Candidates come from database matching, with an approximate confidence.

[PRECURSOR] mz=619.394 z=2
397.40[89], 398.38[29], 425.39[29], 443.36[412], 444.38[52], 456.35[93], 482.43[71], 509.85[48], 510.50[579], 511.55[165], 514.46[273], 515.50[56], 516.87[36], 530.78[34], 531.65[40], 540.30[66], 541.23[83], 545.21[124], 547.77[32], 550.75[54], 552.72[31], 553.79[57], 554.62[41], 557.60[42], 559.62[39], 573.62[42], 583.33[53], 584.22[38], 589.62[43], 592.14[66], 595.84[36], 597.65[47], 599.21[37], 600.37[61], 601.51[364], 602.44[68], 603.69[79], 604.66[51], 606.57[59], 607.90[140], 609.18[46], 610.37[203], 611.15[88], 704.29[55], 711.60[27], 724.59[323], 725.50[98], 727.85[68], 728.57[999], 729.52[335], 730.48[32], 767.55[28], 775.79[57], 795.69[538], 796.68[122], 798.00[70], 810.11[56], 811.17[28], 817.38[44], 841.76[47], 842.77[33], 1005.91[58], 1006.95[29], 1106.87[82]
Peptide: GILLLDVAPLTL (prob. 0.95)
Bonds covered: 5 of 11
Neutral mass: 1236.773 Da
Specificity: one end was not made by the enzyme
Residues whose order the peaks leave open: G1-L4, D6-V7, P9-T11
Marked peaks:
397.40  b(4)+
398.38  b(4)+ isotope
425.39  y(4)-H2O+
443.36  y(4)+
444.38  y(4)+ isotope
482.43  a(5)+
510.50  b(5)+
511.55  b(5)+ isotope
514.46  y(5)+
515.50  y(5)+ isotope
610.37  precursor-H2O++
724.59  b(7)+
725.50  b(7)+ isotope
728.57  y(7)+
729.52  y(7)+ isotope
795.69  b(8)+
796.68  b(8)+ isotope
1106.87  b(11)+

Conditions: organism=Selaginella moellendorffii. Digestion was done with trypsin. Note that the instrument was Orbitrap Fusion Lumos. Fragment masses are of low resolution, good to about 0.5 m/z.